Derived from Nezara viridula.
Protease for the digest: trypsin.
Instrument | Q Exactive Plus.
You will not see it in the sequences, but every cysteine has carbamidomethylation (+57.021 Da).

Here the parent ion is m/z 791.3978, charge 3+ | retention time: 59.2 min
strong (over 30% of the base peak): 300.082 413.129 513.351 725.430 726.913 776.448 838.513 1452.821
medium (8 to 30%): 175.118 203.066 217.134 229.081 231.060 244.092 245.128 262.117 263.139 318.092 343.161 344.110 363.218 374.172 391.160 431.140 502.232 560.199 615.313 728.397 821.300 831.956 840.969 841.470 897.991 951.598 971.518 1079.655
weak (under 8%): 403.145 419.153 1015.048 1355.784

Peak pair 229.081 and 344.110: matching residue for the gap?
Measured gap 115.029 versus residue mass 115.027: a match to aspartate (D).

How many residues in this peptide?
Length: 20 residues.

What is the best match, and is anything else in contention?
(+42.01)-ADDSFNEVPFEQLLPDPIKR
ID confidence: high
Alternatives: -

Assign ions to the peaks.
175.118 y1 | 513.351 y4 | 725.430 y6 | 363.218 y6 2+ | 838.513 y7 | 951.598 y8 | 1079.655 y9 | 1452.821 y12 | 726.913 y12 2+ | 776.448 y13 2+ | 840.969 y14 2+ | 897.991 y15 2+ | 971.518 y16 2+ | 1015.048 y17 2+ | 229.081 b2 | 344.110 b3 | 431.140 b4 | 821.300 b7 | 831.956 y14-H2O 2+ | 413.129 b4-H2O | 560.199 b5-H2O | 403.145 a4 | 203.066 internal DS | 217.134 internal PF-CO | 231.060 internal DD | 244.092 internal NE | 245.128 internal PF | 262.117 internal FN | 300.082 internal DDS-H2O | 318.092 internal DDS | 343.161 internal NEV | 374.172 internal PFE | 391.160 internal FNE | 502.232 internal PFEQ | 615.313 internal PFEQL | 728.397 internal PFEQLL | 841.470 y14 2+ 13C

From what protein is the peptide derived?
Nucleosome assembly protein 1-like 4 (NEZAVI_LOCUS3633, A0A9P0EA57), residues 2 to 21.

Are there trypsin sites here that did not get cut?
Missed sites: 1, after K19.

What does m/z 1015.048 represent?
m/z 1015.048 is y17 2+: the last 17 residues (SFNEVPFEQLLPDPIKR), charge 2+.

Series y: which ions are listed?
y1, y4, y6, y7, y8, y9, y12, y13, y14, y15, y16 and y17.